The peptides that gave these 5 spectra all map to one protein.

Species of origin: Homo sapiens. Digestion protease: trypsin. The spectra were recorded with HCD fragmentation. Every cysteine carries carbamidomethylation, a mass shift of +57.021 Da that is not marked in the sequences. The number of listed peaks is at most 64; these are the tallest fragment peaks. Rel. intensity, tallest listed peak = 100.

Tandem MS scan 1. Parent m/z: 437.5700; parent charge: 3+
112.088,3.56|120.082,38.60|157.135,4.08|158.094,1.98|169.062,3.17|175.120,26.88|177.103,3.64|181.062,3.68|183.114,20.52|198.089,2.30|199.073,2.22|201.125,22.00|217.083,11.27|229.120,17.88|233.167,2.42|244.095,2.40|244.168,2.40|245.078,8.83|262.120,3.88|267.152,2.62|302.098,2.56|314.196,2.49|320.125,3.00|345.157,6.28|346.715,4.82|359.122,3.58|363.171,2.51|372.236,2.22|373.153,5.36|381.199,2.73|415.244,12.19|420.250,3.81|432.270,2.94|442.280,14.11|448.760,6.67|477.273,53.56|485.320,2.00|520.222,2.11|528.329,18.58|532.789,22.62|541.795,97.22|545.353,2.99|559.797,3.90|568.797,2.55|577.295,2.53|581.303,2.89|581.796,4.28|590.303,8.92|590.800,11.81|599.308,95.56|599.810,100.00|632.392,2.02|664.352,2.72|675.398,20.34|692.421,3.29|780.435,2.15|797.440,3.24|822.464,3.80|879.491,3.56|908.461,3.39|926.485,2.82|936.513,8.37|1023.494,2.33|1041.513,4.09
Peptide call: LDEGGFFLTRR [very high]
Peaks accounted for: 599.810 [y10++ isotope], 541.795 [y9++], 599.308 [y10++], 477.273 [y8++], 120.082 [Imm-F], 175.120 [y1], 532.789 [y9-H2O++], 201.125 [a2], 675.398 [y5-NH3], 528.329 [y4-NH3], 229.120 [b2], 415.244 [y3-NH3], 590.800 [y10-H2O++ isotope], 217.083 [internal DE-CO], 590.303 [y10-H2O++], 245.078 [internal DE], 936.513 [y8-NH3], 448.760 [y7++], 346.715 [y5++], 262.120 [internal GGF], 420.250 [y6++], 822.464 [y6-NH3], 359.122 [internal DEGG], 879.491 [y7-NH3], 112.088 [Imm-R-NH3], 692.421 [y5], 545.353 [y4], 432.270 [y3], 302.098 [internal DEG], 568.797 [b10++], 314.196 [y2-NH3], 244.095 [internal EGG], 158.094 [y1-NH3]

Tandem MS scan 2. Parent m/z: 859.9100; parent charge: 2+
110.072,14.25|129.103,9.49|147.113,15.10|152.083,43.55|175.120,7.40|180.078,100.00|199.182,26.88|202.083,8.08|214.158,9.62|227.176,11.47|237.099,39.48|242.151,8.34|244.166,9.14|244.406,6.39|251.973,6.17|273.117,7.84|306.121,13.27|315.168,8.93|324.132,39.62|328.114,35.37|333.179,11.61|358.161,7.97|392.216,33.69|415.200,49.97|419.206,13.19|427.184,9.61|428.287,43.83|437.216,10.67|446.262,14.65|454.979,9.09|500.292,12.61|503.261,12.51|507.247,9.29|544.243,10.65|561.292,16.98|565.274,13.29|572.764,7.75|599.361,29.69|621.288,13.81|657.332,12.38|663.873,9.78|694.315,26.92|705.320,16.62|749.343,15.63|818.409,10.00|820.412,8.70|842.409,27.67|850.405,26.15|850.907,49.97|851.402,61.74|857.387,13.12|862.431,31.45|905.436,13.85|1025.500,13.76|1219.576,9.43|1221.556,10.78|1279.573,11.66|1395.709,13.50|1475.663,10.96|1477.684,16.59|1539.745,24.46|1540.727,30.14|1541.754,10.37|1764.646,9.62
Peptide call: [+42.0106]-HGSLQEYLQNDTGSK [very high]
Peaks accounted for: 180.078 [b1], 851.402 [precursor-NH3++], 850.907 [precursor-H2O++], 152.083 [a1], 324.132 [b3], 237.099 [b2], 392.216 [y4], 862.431 [y8], 694.315 [b6], 1539.745 [y14], 749.343 [y7], 147.113 [y1], 110.072 [Imm-H], 621.288 [y6], 1025.500 [y9], 565.274 [b5], 306.121 [b3-H2O], 419.206 [b4-H2O], 857.387 [b7], 437.216 [b4], 214.158 [internal LQ-CO], 129.103 [y1-H2O], 507.247 [y5], 242.151 [internal LQ]

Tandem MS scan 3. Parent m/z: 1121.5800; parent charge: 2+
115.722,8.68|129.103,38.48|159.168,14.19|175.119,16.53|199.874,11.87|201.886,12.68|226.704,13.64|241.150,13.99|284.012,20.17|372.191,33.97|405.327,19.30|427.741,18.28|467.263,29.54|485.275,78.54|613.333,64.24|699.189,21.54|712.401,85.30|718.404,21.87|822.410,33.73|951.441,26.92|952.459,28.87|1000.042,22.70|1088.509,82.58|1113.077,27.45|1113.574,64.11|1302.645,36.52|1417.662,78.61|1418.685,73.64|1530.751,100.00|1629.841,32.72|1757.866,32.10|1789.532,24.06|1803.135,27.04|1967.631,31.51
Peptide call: AGDKLQVLDTLHEGWWFAR [very high]
Peaks accounted for: 1530.751 [y12], 712.401 [b7], 1088.509 [y8], 1417.662 [y11], 485.275 [b5], 613.333 [b6], 1113.574 [precursor-NH3++ isotope], 1302.645 [y10], 372.191 [b4], 822.410 [y6], 1629.841 [y13], 1757.866 [y14], 467.263 [b5-H2O], 1113.077 [precursor-NH3++], 951.441 [y7], 1000.042 [y16++], 175.119 [y1]

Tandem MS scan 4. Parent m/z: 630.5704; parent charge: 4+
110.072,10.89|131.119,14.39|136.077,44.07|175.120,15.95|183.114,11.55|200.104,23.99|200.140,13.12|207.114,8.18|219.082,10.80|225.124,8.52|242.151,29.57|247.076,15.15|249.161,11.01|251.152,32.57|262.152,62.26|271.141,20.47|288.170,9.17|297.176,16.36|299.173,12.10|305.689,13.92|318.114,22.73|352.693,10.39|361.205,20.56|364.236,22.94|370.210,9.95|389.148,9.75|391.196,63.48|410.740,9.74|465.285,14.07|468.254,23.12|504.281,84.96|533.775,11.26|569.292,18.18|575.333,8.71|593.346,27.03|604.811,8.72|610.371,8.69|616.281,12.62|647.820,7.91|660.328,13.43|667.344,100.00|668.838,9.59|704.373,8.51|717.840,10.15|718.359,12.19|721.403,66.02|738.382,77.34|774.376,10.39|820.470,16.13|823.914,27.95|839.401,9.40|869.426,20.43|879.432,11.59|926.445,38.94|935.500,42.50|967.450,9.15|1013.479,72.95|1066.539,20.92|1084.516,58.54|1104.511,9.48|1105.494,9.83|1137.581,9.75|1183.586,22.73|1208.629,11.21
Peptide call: IHLTQQVDMAAQVASGMAYLESR [very high]
Peaks accounted for: 667.344 [y5], 504.281 [y4], 738.382 [y6], 1013.479 [y9], 721.403 [b6], 391.196 [y3], 262.152 [y2], 1084.516 [y10], 136.077 [Imm-Y], 935.500 [b8], 926.445 [y8], 251.152 [b2], 593.346 [b5], 200.104 [internal AQ], 468.254 [b8++], 364.236 [b3], 318.114 [internal DMA], 1183.586 [y11], 1066.539 [b9], 361.205 [b6++], 271.141 [internal AAQ], 869.426 [y7], 569.292 [b10++], 297.176 [b5++], 820.470 [b7], 175.120 [y1], 247.076 [internal DM], 465.285 [b4], 660.328 [b12-NH3++], 718.359 [y14-H2O++], 299.173 [internal AQV], 533.775 [b9++], 110.072 [Imm-H], 219.082 [internal DM-CO], 352.693 [b6-NH3++], 370.210 [internal AAQV], 1137.581 [b10], 410.740 [b7++], 668.838 [b12++], 288.170 [b5-H2O++], 604.811 [b11++], 575.333 [b5-H2O], 704.373 [b6-NH3]

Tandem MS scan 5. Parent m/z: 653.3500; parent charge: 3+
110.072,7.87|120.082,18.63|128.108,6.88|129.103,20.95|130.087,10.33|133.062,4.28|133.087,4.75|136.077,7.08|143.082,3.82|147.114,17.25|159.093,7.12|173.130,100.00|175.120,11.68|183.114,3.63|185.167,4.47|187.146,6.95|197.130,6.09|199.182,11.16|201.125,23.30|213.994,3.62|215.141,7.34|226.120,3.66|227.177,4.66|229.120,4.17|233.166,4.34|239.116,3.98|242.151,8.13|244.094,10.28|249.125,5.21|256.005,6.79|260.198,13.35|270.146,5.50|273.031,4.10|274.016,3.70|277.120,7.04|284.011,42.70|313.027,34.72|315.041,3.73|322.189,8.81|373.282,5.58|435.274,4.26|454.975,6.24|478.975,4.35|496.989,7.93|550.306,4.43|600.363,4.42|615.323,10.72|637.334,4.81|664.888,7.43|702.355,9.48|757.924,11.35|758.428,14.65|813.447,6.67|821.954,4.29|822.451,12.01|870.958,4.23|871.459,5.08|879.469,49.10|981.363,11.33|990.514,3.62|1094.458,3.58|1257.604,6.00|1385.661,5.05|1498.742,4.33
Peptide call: TVDQWEIDRNSIQLLK [high]
Peaks accounted for: 173.130 [a2], 879.469 [y14++], 201.125 [b2], 129.103 [y1-H2O], 147.114 [y1], 758.428 [y12++ isotope], 260.198 [y2], 757.924 [y12++], 199.182 [internal LL-CO], 130.087 [y1-NH3], 244.094 [internal DQ], 242.151 [internal IQ], 664.888 [y11++], 159.093 [Imm-W], 187.146 [y3++], 813.447 [y13-NH3++], 1257.604 [b10], 373.282 [y3], 871.459 [y14-NH3++ isotope], 227.177 [internal LL], 600.363 [y10++], 821.954 [y13++], 870.958 [y14-NH3++], 229.120 [internal ID], 183.114 [b2-H2O]

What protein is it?
Tyrosine-protein kinase FRK (FRK, P42685).

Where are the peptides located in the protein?
AGDKLQVLDTLHEGWWFAR (65-83), LDEGGFFLTRR (170-180), TVDQWEIDRNSIQLLK (223-238), HGSLQEYLQNDTGSK (311-325), IHLTQQVDMAAQVASGMAYLESR (326-348).

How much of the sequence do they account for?
They cover 17% of the protein, 84 of its 505 residues.